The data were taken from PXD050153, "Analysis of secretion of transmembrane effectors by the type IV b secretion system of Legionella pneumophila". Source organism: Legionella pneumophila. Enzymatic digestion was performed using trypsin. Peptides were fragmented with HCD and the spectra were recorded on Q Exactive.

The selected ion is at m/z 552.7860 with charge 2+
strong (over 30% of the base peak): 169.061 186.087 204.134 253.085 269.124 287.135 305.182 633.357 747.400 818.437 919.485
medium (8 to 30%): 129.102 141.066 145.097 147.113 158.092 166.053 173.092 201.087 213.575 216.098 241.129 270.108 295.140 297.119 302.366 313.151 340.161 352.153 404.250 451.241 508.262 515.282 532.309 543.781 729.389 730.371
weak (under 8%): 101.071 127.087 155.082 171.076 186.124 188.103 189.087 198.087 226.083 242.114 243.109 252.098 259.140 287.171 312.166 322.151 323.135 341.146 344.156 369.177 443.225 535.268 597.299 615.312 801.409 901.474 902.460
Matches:
1. ANTANTQVTGK: almost certain
Chemical formula: C44H77N15O18; Precursor error: +0.3 ppm; Intensity explained: 77%; Bonds covered: 9 of 10; Precursor neutral mass: 1103.557 Da
Fragment annotation: 147.11 is y1 +K; 204.13 is y2 +G; 305.18 is y3 +T; 404.25 is y4 +V; 532.31 is y5 +Q; 633.36 is y6 +T; 747.40 is y7 +N; 818.44 is y8 +A; 919.49 is y9 +T; 186.09 is b2 +AN; 287.14 is b3 +T; 129.10 is y1-H2O; 186.12 is y2-H2O; 287.17 is y3-H2O; 515.28 is y5-NH3; 729.39 is y7-H2O; 730.37 is y7-NH3; 801.41 is y8-NH3; 901.47 is y9-H2O; 902.46 is y9-NH3; 451.24 is y9-H2O²⁺; 508.26 is y10-H2O²⁺; 169.06 is b2-NH3; 269.12 is b3-H2O; 270.11 is b3-NH3; 340.16 is b4-H2O; 341.15 is b4-NH3; 158.09 is a2; 259.14 is a3; 543.78 is prec-H2O²⁺; 145.10 is internal TA-CO; 155.08 is internal TA-H2O; 173.09 is internal TA; 188.10 is internal NT-CO; 198.09 is internal NT-H2O; 216.10 is internal NT; 344.16 is internal NTQ; 443.23 is internal NTQV; 101.07 is imm Q